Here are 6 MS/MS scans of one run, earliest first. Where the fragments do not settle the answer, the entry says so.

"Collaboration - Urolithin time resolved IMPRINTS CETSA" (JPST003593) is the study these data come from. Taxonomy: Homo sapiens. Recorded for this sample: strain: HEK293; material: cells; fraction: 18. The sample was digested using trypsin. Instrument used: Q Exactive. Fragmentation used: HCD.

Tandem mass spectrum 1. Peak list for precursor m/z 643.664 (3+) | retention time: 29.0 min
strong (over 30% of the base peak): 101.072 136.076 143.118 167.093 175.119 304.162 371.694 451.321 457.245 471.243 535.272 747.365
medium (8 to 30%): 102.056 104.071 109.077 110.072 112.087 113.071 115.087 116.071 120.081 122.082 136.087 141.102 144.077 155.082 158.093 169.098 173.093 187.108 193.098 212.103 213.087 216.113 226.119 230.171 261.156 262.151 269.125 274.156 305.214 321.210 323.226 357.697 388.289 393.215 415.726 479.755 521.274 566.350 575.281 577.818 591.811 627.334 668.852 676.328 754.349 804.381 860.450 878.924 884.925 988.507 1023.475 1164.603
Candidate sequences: {"[+304.2071]-QDH[+57.0215]AQQLATAAEER": "70%", "something unlisted": "30%"}
Precursor neutral mass: 1927.970 Da
Fragment annotation: imm Q = 101.072; imm E = 102.056; imm H = 110.072; imm R-NH3 = 112.087; y1-NH3 = 158.093; y1 = 175.119; y2 = 304.162; whole tag = 305.214; b3 2+ = 371.694; b5 2+ = 471.243; b6 2+ = 535.272; y5 = 575.281; b7 2+ = 591.811; b8 2+ = 627.334; b9-H2O 2+ = 668.852; y6 = 676.328; y7 = 747.365; y8 = 860.450; y9 = 988.507; b7-H2O = 1164.603

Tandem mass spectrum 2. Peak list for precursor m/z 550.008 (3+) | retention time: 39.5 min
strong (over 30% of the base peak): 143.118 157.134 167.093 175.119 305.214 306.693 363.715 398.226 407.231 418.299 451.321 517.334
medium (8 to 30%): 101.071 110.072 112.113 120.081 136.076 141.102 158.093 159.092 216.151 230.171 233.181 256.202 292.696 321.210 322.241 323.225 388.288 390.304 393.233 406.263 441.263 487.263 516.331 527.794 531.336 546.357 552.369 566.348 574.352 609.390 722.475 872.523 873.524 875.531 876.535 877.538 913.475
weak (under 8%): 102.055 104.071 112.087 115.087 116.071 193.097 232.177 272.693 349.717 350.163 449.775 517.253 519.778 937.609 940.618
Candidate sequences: {"[+304.2071]-LH[+57.0215]NSLIGTK[+304.2071]": "90%"}
Matched intensity: 36%
From protein: Vigilin (HDLBP, Q00341)
Location: 664-672
Precursor neutral mass: 1647.002 Da
Stretches of unproven order: none
Fragment annotation: imm H = 110.072; whole tag = 305.214; b2 2+ = 306.693; b3 2+ = 363.715; a1 = 390.304; b4-H2O 2+ = 398.226; b4 2+ = 407.231; b1 = 418.299; y1 = 451.321; y2 = 552.369; y3 = 609.390; y4 = 722.475

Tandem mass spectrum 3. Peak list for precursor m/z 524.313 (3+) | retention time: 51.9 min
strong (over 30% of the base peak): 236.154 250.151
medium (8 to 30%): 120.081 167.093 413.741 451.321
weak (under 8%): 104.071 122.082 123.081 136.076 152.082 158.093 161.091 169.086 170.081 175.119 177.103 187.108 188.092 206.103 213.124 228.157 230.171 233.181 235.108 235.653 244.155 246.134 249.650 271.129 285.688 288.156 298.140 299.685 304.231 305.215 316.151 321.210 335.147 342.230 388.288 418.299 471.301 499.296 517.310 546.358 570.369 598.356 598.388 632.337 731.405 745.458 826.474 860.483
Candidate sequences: {"[+304.2071]-H[+57.0215]VIDFFK[+304.2071]": "90%"}
Matched intensity: 54%
From protein: RNA-binding protein 12 (RBM12, Q9NTZ6)
Location: 445-451
Precursor neutral mass: 1569.917 Da
Stretches of unproven order: none
Fragment annotation: imm F = 120.081; b1 2+ = 250.151; b2 2+ = 299.685; whole tag = 305.215; b4 2+ = 413.741; y1 = 451.321; a1 = 471.301; b1 = 499.296; a2 = 570.369; y2 = 598.388; y3 = 745.458; b4 = 826.474; y4 = 860.483

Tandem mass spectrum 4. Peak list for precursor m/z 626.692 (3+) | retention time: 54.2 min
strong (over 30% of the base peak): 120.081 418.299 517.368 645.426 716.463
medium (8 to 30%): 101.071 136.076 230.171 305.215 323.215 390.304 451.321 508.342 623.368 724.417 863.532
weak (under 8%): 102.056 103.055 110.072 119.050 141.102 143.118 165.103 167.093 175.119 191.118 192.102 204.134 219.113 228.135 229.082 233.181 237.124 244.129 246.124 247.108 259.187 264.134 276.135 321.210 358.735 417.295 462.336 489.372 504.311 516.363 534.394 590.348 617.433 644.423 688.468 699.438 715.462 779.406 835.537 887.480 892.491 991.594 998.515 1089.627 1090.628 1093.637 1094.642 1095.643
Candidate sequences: {"[+304.2071]-LVQAFQYTD[+57.0215]K[+304.2071]": "90%"}
Matched intensity: 75%
From protein: Peroxiredoxin-4 (PRDX4, Q13162)
Location: 231-240
Precursor neutral mass: 1877.054 Da
Stretches of unproven order: none
Fragment annotation: imm Q = 101.071; imm F = 120.081; imm Y = 136.076; AF-CO internal = 191.118; AF internal = 219.113; VQ internal = 228.135; FQ internal = 276.135; whole tag = 305.215; a1 = 390.304; b1 = 418.299; y1 = 451.321; a2 = 489.372; b2 = 517.368; a3 = 617.433; y2 = 623.368; b3 = 645.426; a4 = 688.468; b4-NH3 = 699.438; b4 = 716.463; y3 = 724.417; a5 = 835.537; b5 = 863.532; y4 = 887.480; b6 = 991.594; y5-NH3 = 998.515

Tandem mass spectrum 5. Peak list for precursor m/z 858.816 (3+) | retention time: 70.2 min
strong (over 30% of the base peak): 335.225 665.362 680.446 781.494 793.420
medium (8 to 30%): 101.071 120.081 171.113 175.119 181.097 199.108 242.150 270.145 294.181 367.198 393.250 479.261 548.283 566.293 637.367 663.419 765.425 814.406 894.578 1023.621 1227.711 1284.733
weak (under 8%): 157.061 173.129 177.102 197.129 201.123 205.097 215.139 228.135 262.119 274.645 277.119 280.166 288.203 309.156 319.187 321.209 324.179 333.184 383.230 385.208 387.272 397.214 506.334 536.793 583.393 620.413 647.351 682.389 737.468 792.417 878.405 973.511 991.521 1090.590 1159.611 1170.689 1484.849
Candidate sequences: not identified
Precursor neutral mass: 2573.426 Da

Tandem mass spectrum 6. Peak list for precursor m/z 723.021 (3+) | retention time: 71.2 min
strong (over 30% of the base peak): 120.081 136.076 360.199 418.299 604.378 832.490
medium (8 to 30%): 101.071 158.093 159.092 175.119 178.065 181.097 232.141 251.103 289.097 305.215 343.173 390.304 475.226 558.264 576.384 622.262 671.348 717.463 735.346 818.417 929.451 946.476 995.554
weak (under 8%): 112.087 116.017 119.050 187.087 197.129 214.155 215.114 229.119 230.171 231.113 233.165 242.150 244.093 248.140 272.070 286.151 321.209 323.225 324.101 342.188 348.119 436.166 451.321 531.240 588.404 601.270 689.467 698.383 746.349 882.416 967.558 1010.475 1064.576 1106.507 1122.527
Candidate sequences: {"[+304.2071]-LWLDYC[+57.0215]QFLM[+15.9949]DQGR at M+2": "99%"}
Matched intensity: 84%
From protein: Pre-mRNA-splicing factor SYF1 (XAB2, Q9HCS7)
Location: 112-125
Precursor neutral mass: 2166.041 Da (M+2 peak)
Stretches of unproven order: none
Fragment annotation: imm Q = 101.071; imm R-NH3 = 112.087; imm F = 120.081; imm Y = 136.076; y1-NH3 = 158.093; imm W = 159.092; y1 = 175.119; y2-NH3 = 215.114; LD internal = 229.119; y2 = 232.141; DQ internal = 244.093; C[+57.0215]Q internal = 289.097; whole tag = 305.215; YC[+57.0215] internal = 324.101; y3-H2O = 342.188; y3-NH3 = 343.173; y3 = 360.199; a1 = 390.304; b1 = 418.299; C[+57.0215]QF internal = 436.166; y4 = 475.226; y5-CH4SO = 558.264; a2 = 576.384; b2 = 604.378; y5 = 622.262; y6-CH4SO = 671.348; a3 = 689.467; b3 = 717.463; y6 = 735.346; y7-CH4SO = 818.417; b4 = 832.490; y7 = 882.416; y8-CH4SO = 946.476; a5 = 967.558; b5 = 995.554; y8 = 1010.475; y9-CH4SO = 1106.507